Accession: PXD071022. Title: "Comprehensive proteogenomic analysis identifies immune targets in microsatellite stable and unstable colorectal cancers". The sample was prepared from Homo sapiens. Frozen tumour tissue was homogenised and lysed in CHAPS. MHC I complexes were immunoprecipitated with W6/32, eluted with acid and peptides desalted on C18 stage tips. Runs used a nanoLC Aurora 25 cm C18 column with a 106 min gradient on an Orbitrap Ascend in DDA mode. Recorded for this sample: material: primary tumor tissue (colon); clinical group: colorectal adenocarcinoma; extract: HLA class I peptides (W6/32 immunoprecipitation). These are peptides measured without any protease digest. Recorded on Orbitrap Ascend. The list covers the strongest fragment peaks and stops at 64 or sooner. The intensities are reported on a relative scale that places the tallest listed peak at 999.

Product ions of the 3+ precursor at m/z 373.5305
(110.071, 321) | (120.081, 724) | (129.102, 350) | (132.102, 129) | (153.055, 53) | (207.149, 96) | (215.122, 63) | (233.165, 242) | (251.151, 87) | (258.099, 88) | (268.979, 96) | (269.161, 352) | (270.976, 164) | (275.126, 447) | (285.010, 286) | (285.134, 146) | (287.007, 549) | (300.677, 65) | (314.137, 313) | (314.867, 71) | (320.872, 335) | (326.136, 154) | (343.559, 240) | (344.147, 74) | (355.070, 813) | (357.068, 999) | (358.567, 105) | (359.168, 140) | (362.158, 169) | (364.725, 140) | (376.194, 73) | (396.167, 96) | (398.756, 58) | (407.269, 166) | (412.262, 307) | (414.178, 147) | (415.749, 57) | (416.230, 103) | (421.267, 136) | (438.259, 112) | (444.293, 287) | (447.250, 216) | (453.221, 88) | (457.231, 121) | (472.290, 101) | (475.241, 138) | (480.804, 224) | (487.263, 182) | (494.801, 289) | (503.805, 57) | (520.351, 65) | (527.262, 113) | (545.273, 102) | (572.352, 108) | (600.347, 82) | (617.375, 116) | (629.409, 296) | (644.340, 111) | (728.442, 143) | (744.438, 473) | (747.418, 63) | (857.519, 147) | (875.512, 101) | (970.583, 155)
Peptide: HHSLVEFHL (prob. 0.99)
Mods: none
Molecular formula: C52H75N15O13
Error: +2.5 ppm
Share of listed intensity explained: 27%
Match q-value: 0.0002
Source protein: Phospholipase A1 member A (PLA1A, Q53H76)
Residues: 339-347
Taxon: Homo sapiens
Neutral mass: 1117.570 Da
Labelled peaks:
mz,ion
120.081,imm F
275.126,b2
269.161,y2
110.071,imm H
447.250,a4
362.158,b3
414.178,EFH internal
475.241,b4
132.102,y1
457.231,b4-H2O
527.262,y4-H2O
644.340,y5
416.230,y3
545.273,y4
396.167,EFH-H2O internal
251.151,y2-H2O
344.147,b3-H2O
Further peaks fit a co-eluting peptide: FIIDGKGVLR, charge 3, m/z 373.23; its peaks: y4 444.293, y6 629.409, y7 744.438, y8 857.519